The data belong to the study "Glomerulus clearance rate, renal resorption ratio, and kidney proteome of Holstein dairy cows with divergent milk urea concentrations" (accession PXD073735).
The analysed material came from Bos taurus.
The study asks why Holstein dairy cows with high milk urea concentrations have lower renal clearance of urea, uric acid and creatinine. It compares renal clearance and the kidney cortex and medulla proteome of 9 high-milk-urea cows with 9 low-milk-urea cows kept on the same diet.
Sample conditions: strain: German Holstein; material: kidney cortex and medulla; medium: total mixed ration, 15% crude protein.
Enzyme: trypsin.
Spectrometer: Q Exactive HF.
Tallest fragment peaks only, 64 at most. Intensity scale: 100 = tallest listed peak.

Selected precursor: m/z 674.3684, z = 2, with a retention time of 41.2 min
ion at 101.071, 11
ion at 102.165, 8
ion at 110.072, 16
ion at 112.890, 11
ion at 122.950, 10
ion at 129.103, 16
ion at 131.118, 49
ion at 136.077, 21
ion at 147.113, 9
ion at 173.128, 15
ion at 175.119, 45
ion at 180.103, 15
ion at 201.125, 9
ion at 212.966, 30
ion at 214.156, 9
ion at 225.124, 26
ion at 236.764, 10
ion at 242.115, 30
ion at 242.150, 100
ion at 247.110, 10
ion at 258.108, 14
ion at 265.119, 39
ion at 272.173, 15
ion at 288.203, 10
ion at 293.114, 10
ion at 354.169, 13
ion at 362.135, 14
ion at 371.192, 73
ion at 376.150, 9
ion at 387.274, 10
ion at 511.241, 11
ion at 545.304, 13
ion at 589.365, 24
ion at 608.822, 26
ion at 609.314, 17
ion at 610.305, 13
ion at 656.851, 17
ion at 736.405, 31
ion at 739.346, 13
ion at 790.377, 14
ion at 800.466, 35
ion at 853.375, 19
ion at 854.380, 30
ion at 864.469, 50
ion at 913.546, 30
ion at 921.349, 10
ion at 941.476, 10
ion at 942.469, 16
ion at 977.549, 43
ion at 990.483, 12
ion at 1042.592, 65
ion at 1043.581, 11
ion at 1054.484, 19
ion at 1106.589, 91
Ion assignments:
- immonium Q, 101.07
- internal TV-CO, 173.13
- y1, 175.12
- internal TV, 201.13
- a2, 214.16
- b2-NH3, 225.12
- b2, 242.15
- internal QE, 258.11
- y2, 288.20
- b3-NH3, 354.17
- b3, 371.19
- y3, 387.27
- y5, 589.37
- y10-H2O^2, 608.82
- y10-NH3^2, 609.31
- y6, 736.41
- y7-CH4SO, 800.47
- y7, 864.47
- y8-CH4SO, 913.55
- y8, 977.55
- y9-CH4SO, 1042.59
- y9, 1106.59
Proposed sequence: IQELQM(+15.99)TTVLR
P(correct): 99%
Modified residues: oxidation on M6
Formula: C57H102N16O19S
Monoisotopic mass: 1346.7228 Da
Precursor error: -0.4 ppm
Explained intensity: 59%
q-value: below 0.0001
From protein: Threonine synthase-like 2 (THNSL2, A0AAA9S0R8)
Location: 186-196
Protein's organism: Bos taurus
Residues the ladder does not order: I1-Q2